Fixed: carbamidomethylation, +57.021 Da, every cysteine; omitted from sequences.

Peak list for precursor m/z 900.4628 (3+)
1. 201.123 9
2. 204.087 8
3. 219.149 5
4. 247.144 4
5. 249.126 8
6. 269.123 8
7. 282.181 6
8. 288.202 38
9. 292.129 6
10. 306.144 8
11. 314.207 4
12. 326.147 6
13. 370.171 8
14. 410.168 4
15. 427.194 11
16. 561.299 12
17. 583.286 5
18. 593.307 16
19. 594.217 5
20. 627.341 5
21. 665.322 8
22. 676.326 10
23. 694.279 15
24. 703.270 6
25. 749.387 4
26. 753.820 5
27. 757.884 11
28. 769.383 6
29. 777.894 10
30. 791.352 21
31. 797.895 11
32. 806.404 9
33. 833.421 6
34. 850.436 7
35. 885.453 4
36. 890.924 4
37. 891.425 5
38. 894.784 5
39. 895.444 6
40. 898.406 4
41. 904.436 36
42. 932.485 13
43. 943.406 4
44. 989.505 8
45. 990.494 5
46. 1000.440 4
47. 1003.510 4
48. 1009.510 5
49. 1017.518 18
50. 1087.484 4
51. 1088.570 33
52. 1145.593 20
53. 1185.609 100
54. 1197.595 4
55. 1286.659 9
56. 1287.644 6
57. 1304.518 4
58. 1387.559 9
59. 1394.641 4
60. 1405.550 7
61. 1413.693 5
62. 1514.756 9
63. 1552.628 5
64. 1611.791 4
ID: AAYSSGKPAVGVGPGNTPAIIDDSADIR
Conf.: 99%
Precursor error: +3.8 ppm
Explained intensity: 71%
Bonds covered: 16 of 27
Neutral mass: 2698.367 Da
Order not fixed by the main ion series: A1-Y3, S4-K7, P8-A9, P14-N16, S24-D26, I27-R28
Peak identities:
* 288.202 = y(2)
* 561.299 = y(5)
* 676.326 = y(6)
* 791.352 = y(7)
* 904.436 = y(8)
* 1017.518 = y(9)
* 1185.609 = y(11)
* 593.307 = y(11)(2+)
* 1286.659 = y(12)
* 777.894 = y(15)(2+)
* 306.144 = b(3)
* 665.322 = b(7)
* 833.421 = b(9)
* 932.485 = b(10)
* 989.505 = b(11)
* 1088.570 = b(12)
* 1145.593 = b(13)
* 1413.693 = b(16)
* 1514.756 = b(17)
* 757.884 = b(17)(2+)
* 1611.791 = b(18)
* 806.404 = b(18)(2+)
* 769.383 = y(15)-17(2+)
* 1009.510 = y(21)-17(2+)
* 797.895 = b(18)-17(2+)
* 1003.510 = b(22)-18(2+)
* 894.784 = p-17(3+)
* 269.123 = internal-PGN
* 282.181 = internal-PAI
* 326.147 = internal-GPGN
* 370.171 = internal-PGNT

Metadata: The protein sample was treated with trypsin for digestion.